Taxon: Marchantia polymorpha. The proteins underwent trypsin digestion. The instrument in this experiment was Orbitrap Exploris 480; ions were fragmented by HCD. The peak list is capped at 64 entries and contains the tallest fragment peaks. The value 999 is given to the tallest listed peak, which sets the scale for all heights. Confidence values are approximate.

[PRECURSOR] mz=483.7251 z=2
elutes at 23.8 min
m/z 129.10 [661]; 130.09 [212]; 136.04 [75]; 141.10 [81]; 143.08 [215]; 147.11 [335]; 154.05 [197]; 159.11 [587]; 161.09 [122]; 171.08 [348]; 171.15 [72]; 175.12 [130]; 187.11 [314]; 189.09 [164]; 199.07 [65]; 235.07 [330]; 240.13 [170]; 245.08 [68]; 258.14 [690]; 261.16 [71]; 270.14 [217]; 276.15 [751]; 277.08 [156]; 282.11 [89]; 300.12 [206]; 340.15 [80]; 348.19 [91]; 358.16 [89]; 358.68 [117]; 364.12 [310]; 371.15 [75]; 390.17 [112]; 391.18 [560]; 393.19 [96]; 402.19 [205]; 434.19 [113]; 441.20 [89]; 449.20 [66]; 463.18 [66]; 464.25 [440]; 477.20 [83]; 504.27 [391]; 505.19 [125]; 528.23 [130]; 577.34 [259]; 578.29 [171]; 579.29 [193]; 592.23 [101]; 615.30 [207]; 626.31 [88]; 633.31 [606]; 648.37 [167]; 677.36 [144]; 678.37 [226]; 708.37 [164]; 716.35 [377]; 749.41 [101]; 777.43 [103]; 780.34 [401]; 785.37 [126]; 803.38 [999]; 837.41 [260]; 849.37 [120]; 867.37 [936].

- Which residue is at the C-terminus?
  That is lysine (K).

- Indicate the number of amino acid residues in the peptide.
  It has 8 residues.

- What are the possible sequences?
  1. VSM[Oxidation]EIDEK - 99%

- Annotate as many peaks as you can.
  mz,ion
147.11,y1
276.15,y2
391.18,y3
504.27,y4
633.31,y5
780.34,y6
867.37,y7
434.19,y7^2+
187.11,b2
463.18,b4
129.10,y1-18
130.09,y1-17
258.14,y2-18
615.30,y5-18
716.35,y6-64
803.38,y7-64
849.37,y7-18
402.19,y7-64^2+
270.14,b3-64
159.11,a2
235.07,int. SM[Oxidation]
245.08,int. DE
277.08,int. M[Oxidation]E
340.15,int. EID-18
358.16,int. EID
364.12,int. SM[Oxidation]E
390.17,int. M[Oxidation]EI
477.20,int. SM[Oxidation]EI
505.19,int. M[Oxidation]EID